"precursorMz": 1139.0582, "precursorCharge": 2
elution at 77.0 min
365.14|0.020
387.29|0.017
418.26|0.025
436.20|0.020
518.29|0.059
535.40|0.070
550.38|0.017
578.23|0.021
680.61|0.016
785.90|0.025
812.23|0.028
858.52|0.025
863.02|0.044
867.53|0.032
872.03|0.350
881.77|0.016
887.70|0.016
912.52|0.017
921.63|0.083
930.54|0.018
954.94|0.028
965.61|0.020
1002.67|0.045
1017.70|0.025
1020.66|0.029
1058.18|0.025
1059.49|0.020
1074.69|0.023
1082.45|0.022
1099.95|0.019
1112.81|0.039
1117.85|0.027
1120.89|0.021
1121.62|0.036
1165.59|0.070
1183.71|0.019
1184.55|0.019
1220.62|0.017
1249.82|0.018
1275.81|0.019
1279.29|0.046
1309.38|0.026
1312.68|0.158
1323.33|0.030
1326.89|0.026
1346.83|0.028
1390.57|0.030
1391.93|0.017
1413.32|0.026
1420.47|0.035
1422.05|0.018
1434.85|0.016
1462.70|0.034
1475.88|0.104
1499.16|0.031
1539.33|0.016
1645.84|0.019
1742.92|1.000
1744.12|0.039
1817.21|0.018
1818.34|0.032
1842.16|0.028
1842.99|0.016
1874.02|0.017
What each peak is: 887.70: y8, 1002.67: y9, 1165.59: y10, 1312.68: y11, 1475.88: y12, 1742.92: y15, 872.03: y15++, 1842.16: y16, 921.63: y16++, 436.20: b4, 535.40: b5, 965.61: b9, 1112.81: b10, 1275.81: b11, 1390.57: b12, 863.02: y15-H2O++, 418.26: b4-H2O, 518.29: b5-NH3, 1842.99: y16 isotope
ID: SNYAVPGLYFYDNDVVEIAK
Estimated probability: 0.90
Modified residues: none
Formula: C106H153N23O33
Precursor error: +0.8 ppm
Explained intensity: 67%
Cleavages seen: 7 of 19
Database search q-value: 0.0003
Precursor neutral mass: 2276.102 Da

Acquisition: Enzyme used for proteolysis: trypsin. Peptides were fragmented with CID. Fragment masses are of low resolution, good to about 0.5 m/z.